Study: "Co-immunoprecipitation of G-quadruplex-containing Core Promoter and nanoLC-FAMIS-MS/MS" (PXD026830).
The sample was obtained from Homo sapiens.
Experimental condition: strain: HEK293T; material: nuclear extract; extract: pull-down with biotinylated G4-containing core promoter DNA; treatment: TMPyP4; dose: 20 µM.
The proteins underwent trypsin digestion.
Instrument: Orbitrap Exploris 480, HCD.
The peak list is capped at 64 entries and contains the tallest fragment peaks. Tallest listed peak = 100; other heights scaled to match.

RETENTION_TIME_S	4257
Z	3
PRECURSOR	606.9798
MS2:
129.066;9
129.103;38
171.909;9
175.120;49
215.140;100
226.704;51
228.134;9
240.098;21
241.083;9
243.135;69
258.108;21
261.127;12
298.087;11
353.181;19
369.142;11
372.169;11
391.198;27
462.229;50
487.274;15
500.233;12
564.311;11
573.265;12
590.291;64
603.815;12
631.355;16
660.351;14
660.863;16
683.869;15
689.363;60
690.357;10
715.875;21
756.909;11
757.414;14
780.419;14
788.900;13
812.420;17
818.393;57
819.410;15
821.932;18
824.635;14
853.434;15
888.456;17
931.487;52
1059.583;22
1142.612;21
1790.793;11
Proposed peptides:
1. LEEQLM[+15.9949]KLEVQATDR, 99%
Mods: oxidation on M6
Elemental formula: C76H131N21O28S
Precursor mass error: -1.0 ppm
Share of listed intensity explained: 69%
Bonds covered: 13 of 14
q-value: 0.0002
Taxon: Homo sapiens
Neutral mass: 1817.918 Da
Peak annotations: y1 at 175.120, a2 at 215.140, VQ internal at 228.134, EQ-H2O internal at 240.098, b2 at 243.135, EQ internal at 258.108, LM[+15.9949] internal at 261.127, b3 at 372.169, y3 at 391.198, y4 at 462.229, b4 at 500.233, y5-NH3 at 573.265, y5 at 590.291, y10++ at 603.815, y11++ at 660.351, y6 at 689.363, y12-NH3++ at 715.875, y13-CH4SO++ at 756.909, y13-CH4SO++ iso1 at 757.414, y13++ at 788.900, y7 at 818.393, y14++ at 853.434, b7 at 888.456, y8 at 931.487, y9 at 1059.583